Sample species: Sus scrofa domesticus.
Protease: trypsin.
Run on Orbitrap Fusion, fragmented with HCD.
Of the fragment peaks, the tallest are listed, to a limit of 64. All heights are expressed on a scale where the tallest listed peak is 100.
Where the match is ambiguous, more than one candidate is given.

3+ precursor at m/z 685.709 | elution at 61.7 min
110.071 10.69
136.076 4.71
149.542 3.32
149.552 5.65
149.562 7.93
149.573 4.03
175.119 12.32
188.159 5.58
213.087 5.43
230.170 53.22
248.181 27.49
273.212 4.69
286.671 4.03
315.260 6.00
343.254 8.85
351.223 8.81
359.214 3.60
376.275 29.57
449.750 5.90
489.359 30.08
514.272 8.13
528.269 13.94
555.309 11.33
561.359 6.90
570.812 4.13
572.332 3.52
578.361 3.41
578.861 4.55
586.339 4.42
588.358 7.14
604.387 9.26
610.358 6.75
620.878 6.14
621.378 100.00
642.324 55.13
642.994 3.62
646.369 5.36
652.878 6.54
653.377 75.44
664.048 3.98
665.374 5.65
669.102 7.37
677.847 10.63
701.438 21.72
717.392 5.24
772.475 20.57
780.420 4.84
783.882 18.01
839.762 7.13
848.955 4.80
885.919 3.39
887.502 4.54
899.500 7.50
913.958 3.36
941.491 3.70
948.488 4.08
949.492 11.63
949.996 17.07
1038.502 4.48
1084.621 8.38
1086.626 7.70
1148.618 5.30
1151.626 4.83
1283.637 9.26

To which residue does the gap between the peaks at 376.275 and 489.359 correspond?
The gap equals 113.084 and corresponds to leucine or isoleucine (L/I), which has a residue mass of 113.084.

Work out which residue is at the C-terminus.
Lysine (K).

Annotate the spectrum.
642.32 -> b9(2+), 230.17 -> whole tag, 489.36 -> y2, 376.28 -> y1, 701.44 -> y4, 772.48 -> y5, 783.88 -> b12(2+), 528.27 -> b7(2+), 555.31 -> b3-NH3, 677.85 -> b10(2+), 604.39 -> y3, 1283.64 -> b9, 351.22 -> y4(2+), 780.42 -> b5-NH3, 848.96 -> y13(2+), 887.50 -> y6, 1038.50 -> b7-NH3, 286.67 -> b3(2+), 359.21 -> b1, 572.33 -> b3

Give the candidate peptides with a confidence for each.
#1 [TMT6plex]-EGRPQEEIDAPDLK[TMT6plex] - almost certain